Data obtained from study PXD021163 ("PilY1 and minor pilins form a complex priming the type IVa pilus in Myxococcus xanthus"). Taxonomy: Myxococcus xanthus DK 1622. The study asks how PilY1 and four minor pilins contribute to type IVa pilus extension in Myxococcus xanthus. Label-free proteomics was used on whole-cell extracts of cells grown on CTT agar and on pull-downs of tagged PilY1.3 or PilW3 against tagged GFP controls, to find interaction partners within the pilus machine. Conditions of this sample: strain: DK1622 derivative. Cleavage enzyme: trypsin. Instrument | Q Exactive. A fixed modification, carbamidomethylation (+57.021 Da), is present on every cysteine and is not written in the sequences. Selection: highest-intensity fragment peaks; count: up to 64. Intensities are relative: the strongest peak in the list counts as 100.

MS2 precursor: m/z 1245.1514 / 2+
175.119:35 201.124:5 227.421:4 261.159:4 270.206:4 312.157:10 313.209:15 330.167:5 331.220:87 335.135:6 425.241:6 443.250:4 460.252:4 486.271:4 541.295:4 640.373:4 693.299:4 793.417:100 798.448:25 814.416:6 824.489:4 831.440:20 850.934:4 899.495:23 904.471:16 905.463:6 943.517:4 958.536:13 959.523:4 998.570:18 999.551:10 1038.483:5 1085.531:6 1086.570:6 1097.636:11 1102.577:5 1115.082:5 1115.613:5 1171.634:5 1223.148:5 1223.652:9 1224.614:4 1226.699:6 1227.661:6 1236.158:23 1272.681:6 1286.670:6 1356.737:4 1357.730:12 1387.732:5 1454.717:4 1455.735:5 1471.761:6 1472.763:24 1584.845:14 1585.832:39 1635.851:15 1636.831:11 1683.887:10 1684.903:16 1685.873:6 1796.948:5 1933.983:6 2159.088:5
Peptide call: LFGSVTALDIAEAVAAEGQSIDRR
Confidence: fairly confident, 90%
Calculated mass: 2488.2922 Da
Error: -1.6 ppm
Backbone bonds with an ion: 10 of 23
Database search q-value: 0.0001
From protein: Large ribosomal subunit protein bL9 (rplI, Q1D289)
Precursor neutral mass: 2488.288 Da
Assigned peaks: 175.119 -> y1; 201.124 -> int VT; 261.159 -> b2; 313.209 -> y2-18; 331.220 -> y2; 486.271 -> b5-18; 793.417 -> y15^2+; 814.416 -> y7-17; 831.440 -> y7; 850.934 -> y16^2+; 904.471 -> b9; 999.551 -> b10-18; 1085.531 -> y10-17; 1086.570 -> y21^2+; 1102.577 -> y10; 1115.082 -> y22^2+; 1236.158 -> p-18^2+; 1272.681 -> y12; 1387.732 -> b14; 1454.717 -> y14-18; 1455.735 -> y14-17; 1472.763 -> y14; 1585.832 -> y15; 1796.948 -> y17-17; 2159.088 -> b22